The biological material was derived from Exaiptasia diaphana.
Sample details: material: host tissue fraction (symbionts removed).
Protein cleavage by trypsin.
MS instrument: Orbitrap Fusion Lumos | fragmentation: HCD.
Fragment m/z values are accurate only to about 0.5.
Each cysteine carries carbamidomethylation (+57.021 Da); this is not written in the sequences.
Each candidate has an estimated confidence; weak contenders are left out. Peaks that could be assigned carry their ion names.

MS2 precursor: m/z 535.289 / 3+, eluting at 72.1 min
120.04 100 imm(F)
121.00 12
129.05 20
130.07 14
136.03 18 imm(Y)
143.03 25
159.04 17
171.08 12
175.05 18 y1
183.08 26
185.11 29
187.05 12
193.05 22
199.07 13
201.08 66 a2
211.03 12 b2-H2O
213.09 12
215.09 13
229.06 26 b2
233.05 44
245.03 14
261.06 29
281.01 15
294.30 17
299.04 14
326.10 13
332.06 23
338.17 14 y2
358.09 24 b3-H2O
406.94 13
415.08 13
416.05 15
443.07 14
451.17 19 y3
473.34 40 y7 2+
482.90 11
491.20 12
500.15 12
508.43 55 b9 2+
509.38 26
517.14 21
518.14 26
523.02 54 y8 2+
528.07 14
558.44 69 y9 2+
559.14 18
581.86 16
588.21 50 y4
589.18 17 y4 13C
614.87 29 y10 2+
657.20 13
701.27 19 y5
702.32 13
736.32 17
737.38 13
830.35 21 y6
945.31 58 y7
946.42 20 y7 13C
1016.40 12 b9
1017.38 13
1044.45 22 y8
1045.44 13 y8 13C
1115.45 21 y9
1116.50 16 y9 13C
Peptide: EVFLAVDEIHIYR
Estimated probability: 99%
PTMs: none
Formula: C75H114N18O21
Protein match: Uncharacterized protein (A0A913X7I8)
Species: Exaiptasia diaphana